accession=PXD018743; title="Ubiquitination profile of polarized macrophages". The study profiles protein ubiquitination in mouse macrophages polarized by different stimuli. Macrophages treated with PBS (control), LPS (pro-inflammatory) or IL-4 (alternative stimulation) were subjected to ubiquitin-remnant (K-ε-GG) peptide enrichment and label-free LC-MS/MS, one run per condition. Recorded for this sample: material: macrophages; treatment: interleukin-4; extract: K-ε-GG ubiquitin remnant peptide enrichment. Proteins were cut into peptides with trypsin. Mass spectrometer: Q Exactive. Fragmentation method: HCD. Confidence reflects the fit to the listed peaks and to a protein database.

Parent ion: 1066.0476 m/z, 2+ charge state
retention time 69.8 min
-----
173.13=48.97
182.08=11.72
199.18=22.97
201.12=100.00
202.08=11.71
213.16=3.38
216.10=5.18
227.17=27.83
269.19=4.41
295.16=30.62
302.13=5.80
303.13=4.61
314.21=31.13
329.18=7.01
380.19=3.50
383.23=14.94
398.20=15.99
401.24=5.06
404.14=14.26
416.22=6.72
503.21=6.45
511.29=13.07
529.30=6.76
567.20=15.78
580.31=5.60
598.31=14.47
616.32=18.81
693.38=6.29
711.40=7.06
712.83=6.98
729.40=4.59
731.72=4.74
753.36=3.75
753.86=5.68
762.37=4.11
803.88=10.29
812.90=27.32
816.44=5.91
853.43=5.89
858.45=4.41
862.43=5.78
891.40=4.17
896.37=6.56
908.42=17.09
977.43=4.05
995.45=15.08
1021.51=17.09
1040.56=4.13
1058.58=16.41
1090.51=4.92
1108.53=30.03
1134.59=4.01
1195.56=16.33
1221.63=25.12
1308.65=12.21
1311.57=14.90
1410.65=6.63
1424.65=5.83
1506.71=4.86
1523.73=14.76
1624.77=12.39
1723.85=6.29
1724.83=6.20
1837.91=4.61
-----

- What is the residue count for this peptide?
  18 residues in total.

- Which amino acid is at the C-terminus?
  Y, that is, tyrosine.

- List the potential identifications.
  TVISQSLSK[GG]YSNSDVIIY - secure

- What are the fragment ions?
  182.08  y1 +Y
295.16  y2 +I
201.12  b2 +TV
314.21  b3 +I
401.24  b4 +S
529.30  b5 +Q
616.32  b6 +S
816.44  b8 +LS
1058.58  b9 +K[GG]
1221.63  b10 +Y
1624.77  b14
812.90  b14 2+
1723.85  b15 +V
862.43  b15 2+
383.23  b4-H2O
511.29  b5-H2O
598.31  b6-H2O
711.40  b7-H2O
1040.56  b9-H2O
803.88  b14-H2O 2+
853.43  b15-H2O 2+
173.13  a2
199.18  int II-CO
202.08  int SN
213.16  int VI
216.10  int SQ
227.17  int II
302.13  int SDV
303.13  int SQS
329.18  int ISQ
404.14  int SNSD
416.22  int ISQS